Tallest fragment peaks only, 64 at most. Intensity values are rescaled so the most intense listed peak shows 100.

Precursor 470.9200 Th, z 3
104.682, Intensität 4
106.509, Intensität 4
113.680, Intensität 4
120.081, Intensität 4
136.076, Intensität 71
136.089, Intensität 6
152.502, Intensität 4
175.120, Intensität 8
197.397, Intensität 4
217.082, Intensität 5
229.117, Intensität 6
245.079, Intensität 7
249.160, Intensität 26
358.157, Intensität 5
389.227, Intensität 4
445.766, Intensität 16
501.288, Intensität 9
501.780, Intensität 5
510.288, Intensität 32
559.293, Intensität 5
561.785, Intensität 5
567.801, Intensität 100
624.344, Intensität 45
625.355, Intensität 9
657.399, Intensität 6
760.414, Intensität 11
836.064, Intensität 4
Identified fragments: 175.120: y1 +R; 389.227: y6²⁺; 445.766: y7²⁺ +L; 510.288: y8²⁺ +E; 567.801: y9²⁺ +D; 624.344: y10²⁺ +L; 760.414: y6-NH3; 501.288: y8-H2O²⁺; 559.293: y9-NH3²⁺; 249.160: a2; 217.082: internal DE-CO; 229.117: internal LD; 245.079: internal DE; 120.081: immonium F; 136.076: immonium Y
Likeliest peptide: YLDELGEFLRR (prob. 0.99)
Formula: C64H99N17O19; Error: +5.6 ppm; Protein: Uroporphyrinogen decarboxylase (URO-D) (DEACI_2562, A0A8S0X5Z3); Location: 245-255; Species: Acididesulfobacillus acetoxydans; Observed mass: 1409.738 Da; Order taken from the database: G6-R10

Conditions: The origin of the sample is Acididesulfobacillus acetoxydans. Sample details: strain: DSM 29876; material: cells; medium: anoxic basal medium with glycerol and yeast extract; time: mid-exponential phase; treatment: nitrate as electron acceptor (20 mM nitrate). Enzyme: trypsin. Instrument = Orbitrap Exploris 480; fragmentation = HCD.